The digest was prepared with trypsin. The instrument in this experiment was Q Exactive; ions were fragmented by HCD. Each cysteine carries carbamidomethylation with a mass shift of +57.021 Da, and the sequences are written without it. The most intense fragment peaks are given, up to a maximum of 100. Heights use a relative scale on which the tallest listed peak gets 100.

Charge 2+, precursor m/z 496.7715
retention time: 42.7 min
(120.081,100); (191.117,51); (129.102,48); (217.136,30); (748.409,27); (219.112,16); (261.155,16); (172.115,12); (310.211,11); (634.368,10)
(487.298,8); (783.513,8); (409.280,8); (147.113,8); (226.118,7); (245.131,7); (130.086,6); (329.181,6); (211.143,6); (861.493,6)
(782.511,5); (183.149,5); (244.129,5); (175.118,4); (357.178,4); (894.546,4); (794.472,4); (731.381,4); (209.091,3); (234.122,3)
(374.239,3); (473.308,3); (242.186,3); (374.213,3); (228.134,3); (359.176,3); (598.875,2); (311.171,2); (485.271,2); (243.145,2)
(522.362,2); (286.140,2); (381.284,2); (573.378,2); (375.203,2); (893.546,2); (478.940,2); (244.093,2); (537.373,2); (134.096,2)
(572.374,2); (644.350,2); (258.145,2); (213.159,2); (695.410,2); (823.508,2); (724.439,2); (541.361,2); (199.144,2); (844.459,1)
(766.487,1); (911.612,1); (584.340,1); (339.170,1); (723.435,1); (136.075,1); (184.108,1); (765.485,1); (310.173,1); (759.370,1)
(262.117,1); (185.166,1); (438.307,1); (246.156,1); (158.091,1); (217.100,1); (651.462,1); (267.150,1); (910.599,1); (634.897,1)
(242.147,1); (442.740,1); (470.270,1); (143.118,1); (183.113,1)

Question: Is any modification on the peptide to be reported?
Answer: No modification to report.

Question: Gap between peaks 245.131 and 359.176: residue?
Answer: Observed 114.045, residue mass 114.043, matched to asparagine (N).

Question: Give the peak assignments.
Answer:
mz,ion
175.12,y1
246.16,y2
374.21,y3
487.30,y4
634.37,y5
748.41,y6
861.49,y7
245.13,b2
359.18,b3
158.09,y1-NH3
470.27,y4-NH3
731.38,y6-NH3
844.46,y7-NH3
217.14,a2
375.20,int. LNF
120.08,immonium F

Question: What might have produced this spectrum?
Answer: MLNFLQAR
Match confidence: very high, 99%

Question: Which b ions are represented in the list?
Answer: b2 and b3.